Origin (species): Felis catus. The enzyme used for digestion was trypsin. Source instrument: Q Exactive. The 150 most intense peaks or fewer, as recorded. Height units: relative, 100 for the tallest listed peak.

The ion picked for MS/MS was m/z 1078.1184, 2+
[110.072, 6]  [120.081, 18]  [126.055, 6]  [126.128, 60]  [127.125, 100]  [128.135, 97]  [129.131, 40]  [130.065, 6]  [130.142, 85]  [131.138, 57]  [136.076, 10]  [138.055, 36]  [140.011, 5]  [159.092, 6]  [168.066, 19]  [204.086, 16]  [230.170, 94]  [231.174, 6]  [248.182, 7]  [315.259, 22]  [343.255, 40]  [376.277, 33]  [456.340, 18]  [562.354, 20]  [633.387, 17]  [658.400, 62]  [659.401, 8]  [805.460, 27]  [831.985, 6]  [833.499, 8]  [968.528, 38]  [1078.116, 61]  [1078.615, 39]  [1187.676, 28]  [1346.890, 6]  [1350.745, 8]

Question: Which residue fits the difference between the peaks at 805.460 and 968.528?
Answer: Observed 163.068, residue mass 163.063, matched to tyrosine (Y).

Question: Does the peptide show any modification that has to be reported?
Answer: Yes, as follows: a TMT 6/10/11-plex tag on the N-terminus and a TMT 6/10/11-plex tag on K15.

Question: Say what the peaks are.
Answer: 376.277 y1 +K(+229.16); 562.354 y2 +W; 633.387 y3 +A; 833.499 y5 +TV; 1187.676 y9; 1350.745 y10 +Y; 343.255 b1 +(+229.16)-L; 456.340 b2 +I; 658.400 b4 +SD; 805.460 b5 +F; 968.528 b6 +Y; 315.259 a1; 1078.116 p²⁺; 120.081 imm. F; 136.076 imm. Y; 159.092 imm. W; 230.170 cleaved tag; 126.128 reporter ion; 127.125 reporter ion; 128.135 reporter ion; 129.131 reporter ion; 130.142 reporter ion; 131.138 reporter ion; 231.174 cleaved tag M+1; 659.401 b4 M+1; 1078.615 p²⁺ M+1

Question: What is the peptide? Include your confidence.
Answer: (+229.16)-LISDFYPSGLTVAWK(+229.16)
Confidence in the match: 99%

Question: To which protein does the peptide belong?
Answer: Ig lambda variable (A0A291NHA2), residues 164 to 178 (other genes whose proteins hold it: 46).

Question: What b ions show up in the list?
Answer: b1, b2, b4, b5 and b6.

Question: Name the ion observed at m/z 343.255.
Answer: Identity of m/z 343.255: b1 - the first residue (L), charge 1+.

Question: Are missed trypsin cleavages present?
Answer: None were missed.